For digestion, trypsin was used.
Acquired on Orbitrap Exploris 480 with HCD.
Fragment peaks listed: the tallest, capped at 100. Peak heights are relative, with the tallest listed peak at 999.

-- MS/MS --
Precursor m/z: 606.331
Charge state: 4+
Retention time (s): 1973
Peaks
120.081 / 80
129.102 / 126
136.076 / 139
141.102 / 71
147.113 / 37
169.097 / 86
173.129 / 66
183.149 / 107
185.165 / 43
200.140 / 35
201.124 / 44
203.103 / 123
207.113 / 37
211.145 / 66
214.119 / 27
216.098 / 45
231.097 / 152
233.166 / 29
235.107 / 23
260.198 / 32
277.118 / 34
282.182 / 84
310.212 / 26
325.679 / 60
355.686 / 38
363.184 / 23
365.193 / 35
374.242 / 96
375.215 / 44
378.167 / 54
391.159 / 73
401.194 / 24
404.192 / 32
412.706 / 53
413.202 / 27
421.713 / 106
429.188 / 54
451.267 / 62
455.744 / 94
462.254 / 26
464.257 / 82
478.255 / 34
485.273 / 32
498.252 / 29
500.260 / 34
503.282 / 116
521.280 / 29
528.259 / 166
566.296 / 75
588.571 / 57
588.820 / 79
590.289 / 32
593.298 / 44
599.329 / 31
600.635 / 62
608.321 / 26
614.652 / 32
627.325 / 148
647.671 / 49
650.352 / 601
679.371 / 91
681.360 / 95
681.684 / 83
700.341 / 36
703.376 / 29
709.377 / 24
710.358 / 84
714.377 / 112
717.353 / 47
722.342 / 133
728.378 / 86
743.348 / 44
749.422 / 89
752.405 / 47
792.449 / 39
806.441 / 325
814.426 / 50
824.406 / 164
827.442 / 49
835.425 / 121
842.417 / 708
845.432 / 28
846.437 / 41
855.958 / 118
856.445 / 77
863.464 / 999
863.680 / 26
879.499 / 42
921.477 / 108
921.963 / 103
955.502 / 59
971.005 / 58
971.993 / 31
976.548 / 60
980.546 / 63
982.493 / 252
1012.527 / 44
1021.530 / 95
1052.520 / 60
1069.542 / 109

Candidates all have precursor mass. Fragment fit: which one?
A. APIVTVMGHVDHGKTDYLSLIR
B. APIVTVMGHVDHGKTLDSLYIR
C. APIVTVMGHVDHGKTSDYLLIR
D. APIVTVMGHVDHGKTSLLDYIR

D, APIVTVMGHVDHGKTSLLDYIR. Number of matched b and y ions: 15 for A, 16 for B, 16 for C and 18 for D.

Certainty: 0.99
Labelled peaks: 863.464 -> b17-18^2 | 136.076 -> Imm-Y | 855.958 -> y15^2 | 503.282 -> b10^2 | 714.377 -> y19^3 | 921.477 -> y16^2 | 1021.530 -> y18^2 | 681.360 -> y18^3 | 679.371 -> y5 | 169.097 -> b2 | 282.182 -> b3 | 588.820 -> y21^4+i | 566.296 -> y4 | 141.102 -> a2 | 980.546 -> y8 | 451.267 -> y3 | 971.005 -> y17^2 | 588.571 -> y21^4 | 647.671 -> y17^3 | 827.442 -> y14^2 | 1012.527 -> y18-18^2 | 879.499 -> y7 | 614.652 -> y16^3 | 310.212 -> internal PIV | 709.377 -> y12^2
Apparently also in the isolation window: YAGHVVTNIGGVFENLK/3 at m/z 606.66, with 147.113 -> y1 | 235.107 -> b2 | 260.198 -> y2 | 374.242 -> y3 | 429.188 -> b4 | 528.259 -> b5 | 627.325 -> b6 | 650.352 -> y5 | 728.378 -> b7 | 749.422 -> y6 | 806.441 -> y7 | 842.417 -> b8 | 955.502 -> b9 | 976.548 -> y9 | 1069.542 -> b11